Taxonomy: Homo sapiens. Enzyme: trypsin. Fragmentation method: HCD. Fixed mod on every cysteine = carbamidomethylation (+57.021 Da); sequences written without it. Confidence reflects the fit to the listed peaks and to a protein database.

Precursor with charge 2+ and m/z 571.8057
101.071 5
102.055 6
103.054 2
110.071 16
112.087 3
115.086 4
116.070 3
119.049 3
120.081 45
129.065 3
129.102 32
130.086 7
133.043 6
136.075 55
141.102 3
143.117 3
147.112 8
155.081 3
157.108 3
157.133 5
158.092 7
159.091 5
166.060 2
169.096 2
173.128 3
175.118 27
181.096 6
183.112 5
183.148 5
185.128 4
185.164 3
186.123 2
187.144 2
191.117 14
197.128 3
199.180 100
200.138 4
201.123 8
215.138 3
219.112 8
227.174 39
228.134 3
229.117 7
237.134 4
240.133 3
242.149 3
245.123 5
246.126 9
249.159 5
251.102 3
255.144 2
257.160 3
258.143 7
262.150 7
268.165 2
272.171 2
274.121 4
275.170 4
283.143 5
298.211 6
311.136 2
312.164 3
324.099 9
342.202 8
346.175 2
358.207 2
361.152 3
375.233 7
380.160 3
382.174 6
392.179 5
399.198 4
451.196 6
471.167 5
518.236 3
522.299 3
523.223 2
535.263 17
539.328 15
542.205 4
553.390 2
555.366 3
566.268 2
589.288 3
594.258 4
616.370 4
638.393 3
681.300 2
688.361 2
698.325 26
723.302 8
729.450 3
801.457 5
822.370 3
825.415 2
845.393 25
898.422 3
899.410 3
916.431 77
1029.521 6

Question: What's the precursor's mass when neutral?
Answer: 1141.597 Da, the result of (m/z minus 1.00728) times 2.

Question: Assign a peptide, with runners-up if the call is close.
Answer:
* LIAFYCISR (0.99)

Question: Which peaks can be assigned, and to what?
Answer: 112.087 = immonium R-NH3, 120.081 = immonium F, 133.043 = immonium C(cam), 136.075 = immonium Y, 157.108 = y1-H2O+, 157.133 = internal-IA-CO, 158.092 = y1-NH3+, 173.128 = internal-IS-CO, 175.118 = y1+, 183.112 = internal-IS-H2O, 185.128 = internal-IA, 191.117 = internal-AF-CO, 199.180 = a2+, 201.123 = internal-IS, 219.112 = internal-AF, 227.174 = b2+, 245.123 = y2-NH3+, 246.126 = internal-CI-CO, 262.150 = y2+, 274.121 = internal-CI, 283.143 = internal-FY-CO, 298.211 = b3+, 311.136 = internal-FY, 324.099 = internal-YC, 358.207 = y3-NH3+, 361.152 = internal-CIS, 375.233 = y3+, 382.174 = internal-AFY, 471.167 = internal-FYC, 518.236 = y4-NH3+, 535.263 = y4+, 542.205 = internal-AFYC, 681.300 = y5-NH3+, 698.325 = y5+, 845.393 = y6+, 898.422 = y7-H2O+, 899.410 = y7-NH3+, 916.431 = y7+, 1029.521 = y8+

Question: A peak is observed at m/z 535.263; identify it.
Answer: m/z 535.263 corresponds to y4+, i.e. the last 4 residues (CISR), charge 1+.

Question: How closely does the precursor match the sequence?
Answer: The calculated m/z comes out at 571.8050, for an error of +1.3 ppm.

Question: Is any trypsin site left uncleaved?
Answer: None present.